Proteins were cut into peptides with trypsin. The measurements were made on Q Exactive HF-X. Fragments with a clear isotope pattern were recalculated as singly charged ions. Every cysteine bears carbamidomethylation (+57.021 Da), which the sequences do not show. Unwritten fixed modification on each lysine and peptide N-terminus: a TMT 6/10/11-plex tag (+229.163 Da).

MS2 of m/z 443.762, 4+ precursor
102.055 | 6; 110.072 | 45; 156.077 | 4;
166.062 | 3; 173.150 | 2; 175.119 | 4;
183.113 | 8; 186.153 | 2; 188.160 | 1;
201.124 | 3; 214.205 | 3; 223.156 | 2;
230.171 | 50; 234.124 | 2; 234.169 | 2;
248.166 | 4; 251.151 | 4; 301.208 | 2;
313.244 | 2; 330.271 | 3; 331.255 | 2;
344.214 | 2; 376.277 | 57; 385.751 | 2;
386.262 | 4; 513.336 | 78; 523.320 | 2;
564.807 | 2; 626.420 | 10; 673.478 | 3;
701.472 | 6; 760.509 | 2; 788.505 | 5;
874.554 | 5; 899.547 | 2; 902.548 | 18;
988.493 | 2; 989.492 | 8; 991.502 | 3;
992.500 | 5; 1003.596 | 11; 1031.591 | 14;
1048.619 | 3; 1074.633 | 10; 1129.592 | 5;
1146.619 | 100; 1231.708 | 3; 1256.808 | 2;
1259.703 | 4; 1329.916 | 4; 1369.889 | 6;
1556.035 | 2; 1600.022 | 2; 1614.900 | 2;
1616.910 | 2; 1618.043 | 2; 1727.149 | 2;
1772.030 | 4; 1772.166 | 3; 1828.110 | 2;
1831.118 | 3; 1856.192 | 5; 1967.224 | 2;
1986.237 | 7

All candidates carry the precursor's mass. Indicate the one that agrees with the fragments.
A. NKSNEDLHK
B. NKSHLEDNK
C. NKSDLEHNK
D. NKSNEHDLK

Option: A; peptide: NKSNEDLHK. Ion types: b and y; matched: 10 for A, 4 for B, 4 for C and 6 for D.

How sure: 0.99
Peaks accounted for:
- b6, 1146.619
- y2, 513.336
- y1, 376.277
- whole tag, 230.171
- Imm-H, 110.072
- b4, 902.548
- b5, 1031.591
- a5, 1003.596
- y3, 626.420
- b2, 701.472
- Imm-E, 102.055
- b6-NH3, 1129.592
- b3, 788.505
- a4, 874.554
- int. LH, 251.151
- b7, 1259.703
- prec, 1772.030
- a2, 673.478
- a7, 1231.708
- b3-H2O(2+), 385.751
- b6-H2O(2+), 564.807
- int. LH-CO, 223.156
- b1, 344.214
- a3, 760.509